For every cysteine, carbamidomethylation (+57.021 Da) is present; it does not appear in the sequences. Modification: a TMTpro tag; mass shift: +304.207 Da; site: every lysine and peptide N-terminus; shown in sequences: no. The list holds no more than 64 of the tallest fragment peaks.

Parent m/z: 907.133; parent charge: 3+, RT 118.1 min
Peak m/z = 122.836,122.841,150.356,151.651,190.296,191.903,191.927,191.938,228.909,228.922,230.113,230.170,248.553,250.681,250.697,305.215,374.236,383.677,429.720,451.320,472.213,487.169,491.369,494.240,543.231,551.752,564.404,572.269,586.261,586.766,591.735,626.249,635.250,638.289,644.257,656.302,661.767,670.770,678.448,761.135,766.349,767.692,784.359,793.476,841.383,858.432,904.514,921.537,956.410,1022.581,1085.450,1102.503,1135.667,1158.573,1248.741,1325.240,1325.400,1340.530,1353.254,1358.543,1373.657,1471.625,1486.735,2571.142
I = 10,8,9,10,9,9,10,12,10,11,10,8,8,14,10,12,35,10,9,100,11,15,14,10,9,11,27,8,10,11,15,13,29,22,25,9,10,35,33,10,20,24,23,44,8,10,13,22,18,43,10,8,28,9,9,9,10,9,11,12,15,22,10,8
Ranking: {"S(ph)PSQGDEDSALILTQDNLK": "99%"}
Formula: C100[13C]14H190N25[15N]4O44P
Monoisotopic mass: 2718.3610 Da
Matched intensity: 53%
Organism: Mus musculus
Order taken from the database: P2-S3, D8-A10
Assigned peaks:
y1 +K 451.320
y2 +L 564.404
y3 +N 678.448
y4 +D 793.476
y5 +Q 921.537
y6 +T 1022.581
y7 +L 1135.667
y8 +I 1248.741
b1 +S(ph) 472.213
b3 +PS 656.302
b4 +Q 784.359
b5 +G 841.383
b6 +D 956.410
b7 +E 1085.450
b10 +DSA 1358.543
b11 +L 1471.625
y5-NH3 904.514
b3-H2O 638.289
b4-H2O 766.349
b6-H3PO4 858.432
b8-H3PO4 1102.503
b10-H2O 1340.530
b11-H3PO4 1373.657
b12-H3PO4 1486.735
int. TQ 230.113
intact tag 305.215

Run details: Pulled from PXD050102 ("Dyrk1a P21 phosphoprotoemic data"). The sample was prepared from Mus musculus. Protease for the digest: trypsin. Run on Orbitrap Fusion, fragmented with HCD.